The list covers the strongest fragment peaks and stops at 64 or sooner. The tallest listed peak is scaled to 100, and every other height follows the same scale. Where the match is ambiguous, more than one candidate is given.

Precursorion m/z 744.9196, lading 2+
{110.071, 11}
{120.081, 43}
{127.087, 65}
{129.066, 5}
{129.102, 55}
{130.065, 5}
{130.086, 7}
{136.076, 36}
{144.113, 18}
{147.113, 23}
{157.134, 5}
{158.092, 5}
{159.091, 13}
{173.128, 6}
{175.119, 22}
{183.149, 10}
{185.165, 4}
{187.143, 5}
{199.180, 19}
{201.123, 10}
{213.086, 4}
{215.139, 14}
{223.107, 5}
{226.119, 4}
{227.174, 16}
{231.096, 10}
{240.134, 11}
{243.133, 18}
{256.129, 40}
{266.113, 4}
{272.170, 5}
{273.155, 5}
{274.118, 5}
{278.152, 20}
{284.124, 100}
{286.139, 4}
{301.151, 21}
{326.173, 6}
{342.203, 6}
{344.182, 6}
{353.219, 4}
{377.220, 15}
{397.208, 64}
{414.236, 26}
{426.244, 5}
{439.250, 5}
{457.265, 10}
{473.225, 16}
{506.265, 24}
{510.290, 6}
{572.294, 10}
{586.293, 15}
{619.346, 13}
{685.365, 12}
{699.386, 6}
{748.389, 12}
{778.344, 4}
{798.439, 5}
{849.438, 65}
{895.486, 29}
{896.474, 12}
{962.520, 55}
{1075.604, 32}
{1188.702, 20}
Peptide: K[Carbamyl]ELLITEIEVMK
Confidence: 90%
Mods: carbamylation on K1
Mass error: -1.5 ppm
Taxon: Dreissena polymorpha
Fragment annotation:
{110.071, 11} ?
{120.081, 43} ?
{127.087, 65} ?
{129.066, 5} ?
{129.102, 55} y1-H2O+
{130.065, 5} ?
{130.086, 7} y1-NH3+
{136.076, 36} ?
{144.113, 18} a1+
{147.113, 23} y1+
{157.134, 5} ?
{158.092, 5} ?
{159.091, 13} ?
{173.128, 6} ?
{175.119, 22} ?
{183.149, 10} ?
{185.165, 4} ?
{187.143, 5} int IT-CO
{199.180, 19} int LL-CO
{201.123, 10} ?
{213.086, 4} int TE-H2O
{215.139, 14} int IT
{223.107, 5} ?
{226.119, 4} ?
{227.174, 16} int LL
{231.096, 10} int TE
{240.134, 11} ?
{243.133, 18} int EL
{256.129, 40} ?
{266.113, 4} ?
{272.170, 5} ?
{273.155, 5} a2+
{274.118, 5} ?
{278.152, 20} y2+
{284.124, 100} b2-NH3+
{286.139, 4} ?
{301.151, 21} b2+
{326.173, 6} int ITE-H2O
{342.203, 6} int IEV
{344.182, 6} int ITE
{353.219, 4} ?
{377.220, 15} y3+
{397.208, 64} b3-NH3+
{414.236, 26} b3+
{426.244, 5} ?
{439.250, 5} ?
{457.265, 10} int LITE
{473.225, 16} int TEIE
{506.265, 24} y4+
{510.290, 6} b4-NH3+
{572.294, 10} ?
{586.293, 15} ?
{619.346, 13} y5+
{685.365, 12} ?
{699.386, 6} ?
{748.389, 12} y6+
{778.344, 4} ?
{798.439, 5} ?
{849.438, 65} y7+
{895.486, 29} ?
{896.474, 12} ?
{962.520, 55} y8+
{1075.604, 32} y9+
{1188.702, 20} ?

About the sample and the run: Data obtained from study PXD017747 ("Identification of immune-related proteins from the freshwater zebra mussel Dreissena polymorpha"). Sampled organism(s): Dreissena polymorpha. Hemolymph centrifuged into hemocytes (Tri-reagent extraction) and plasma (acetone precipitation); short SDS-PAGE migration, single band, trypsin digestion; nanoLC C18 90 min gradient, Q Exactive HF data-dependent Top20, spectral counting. Enzymatic digestion was performed using trypsin. The mass spectrometer used for acquisition was Q Exactive HF.